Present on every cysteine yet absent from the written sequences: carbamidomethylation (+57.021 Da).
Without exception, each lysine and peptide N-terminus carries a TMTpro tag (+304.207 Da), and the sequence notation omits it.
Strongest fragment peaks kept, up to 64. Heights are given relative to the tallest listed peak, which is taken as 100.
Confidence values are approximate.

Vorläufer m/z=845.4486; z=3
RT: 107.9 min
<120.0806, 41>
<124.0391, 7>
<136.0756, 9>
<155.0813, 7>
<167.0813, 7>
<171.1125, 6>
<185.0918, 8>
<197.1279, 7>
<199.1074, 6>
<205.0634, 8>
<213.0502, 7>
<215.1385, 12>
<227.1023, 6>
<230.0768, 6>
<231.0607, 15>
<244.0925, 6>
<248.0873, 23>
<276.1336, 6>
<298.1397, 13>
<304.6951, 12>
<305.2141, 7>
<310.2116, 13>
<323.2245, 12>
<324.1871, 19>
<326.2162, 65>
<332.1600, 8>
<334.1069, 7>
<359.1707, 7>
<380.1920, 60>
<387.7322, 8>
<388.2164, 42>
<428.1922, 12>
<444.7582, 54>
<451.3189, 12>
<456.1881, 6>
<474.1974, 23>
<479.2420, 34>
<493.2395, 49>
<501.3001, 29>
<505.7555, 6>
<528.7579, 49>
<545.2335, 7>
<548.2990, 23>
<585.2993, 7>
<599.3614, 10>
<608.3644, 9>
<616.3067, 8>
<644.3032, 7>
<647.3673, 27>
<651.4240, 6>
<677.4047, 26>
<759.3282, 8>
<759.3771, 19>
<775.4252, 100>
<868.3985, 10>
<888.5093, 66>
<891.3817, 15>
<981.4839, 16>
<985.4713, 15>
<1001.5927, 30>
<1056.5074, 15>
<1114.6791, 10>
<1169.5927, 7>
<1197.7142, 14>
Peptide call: EGGVQLLLTIVDTPGFGDAVDN - 0.90
Modifications: only the fixed ones
Elemental formula: C106[13C]7H181N25[15N]2O38
Calculated monoisotopic mass: 2533.3236 Da
Precursor error: +0.1 ppm
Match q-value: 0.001
Protein: Septin-7 (SEPTIN7, Q16181)
Residues: 102-123
Organism: Homo sapiens
Specificity: one end was not made by the enzyme
Annotation: 120.0806 immonium F, 230.0768 y(2)-H2O, 231.0607 y(2)-NH3, 244.0925 int(GDA), 248.0873 y(2), 305.2141 whole tag, 359.1707 int(PGFG), 474.1974 int(PGFGD), 545.2335 int(PGFGDA), 548.2990 b(3), 647.3673 b(4), 775.4252 b(5), 888.5093 b(6), 891.3817 y(9), 1001.5927 b(7), 1114.6791 b(8), 1197.7142 b(9)-H2O

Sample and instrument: Species sampled: Homo sapiens. Peptides were produced with trypsin as the protease. The instrument was Orbitrap Exploris 480, and the fragmentation method was HCD.